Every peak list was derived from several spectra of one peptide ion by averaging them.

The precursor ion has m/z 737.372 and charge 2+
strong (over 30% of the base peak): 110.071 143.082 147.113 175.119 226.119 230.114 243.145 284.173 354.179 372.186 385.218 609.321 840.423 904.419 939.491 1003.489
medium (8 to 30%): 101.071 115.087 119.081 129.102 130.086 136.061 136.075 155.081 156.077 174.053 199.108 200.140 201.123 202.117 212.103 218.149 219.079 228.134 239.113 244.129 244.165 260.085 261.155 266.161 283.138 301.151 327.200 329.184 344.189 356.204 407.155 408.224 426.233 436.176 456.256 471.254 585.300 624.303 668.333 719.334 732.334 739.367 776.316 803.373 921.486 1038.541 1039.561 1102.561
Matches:
#1 AATQVVTAM(+15.99)EATHK [99%]
Modifications: oxidation on M9 | Chemical formula: C61H104N18O22S | Share of listed intensity explained: 58% | Bonds covered: 12 of 13 | From protein: Xylose isomerase (xylA, P00944) | Location: 166-179 | Species: Escherichia coli
Assignments: 101.07 = immonium Q, 110.07 = immonium H, 115.09 = a2, 129.10 = y1-18, 130.09 = y1-17, 143.08 = b2, 147.11 = y1, 226.12 = b3-18, 244.13 = b3, 266.16 = y2-18, 283.14 = int. ATQ-18, 284.17 = y2, 301.15 = int. ATQ, 327.20 = int. QVV, 329.18 = int. TQV, 344.19 = a4, 354.18 = b4-18, 372.19 = b4, 385.22 = y3, 456.26 = y4, 471.25 = b5, 585.30 = y5, 668.33 = y6-64, 732.33 = y6, 739.37 = y7-64, 803.37 = y7, 840.42 = y8-64, 904.42 = y8, 939.49 = y9-64, 1003.49 = y9, 1102.56 = y10

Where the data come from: This sample is of Escherichia coli origin. The fragmentation method was HCD.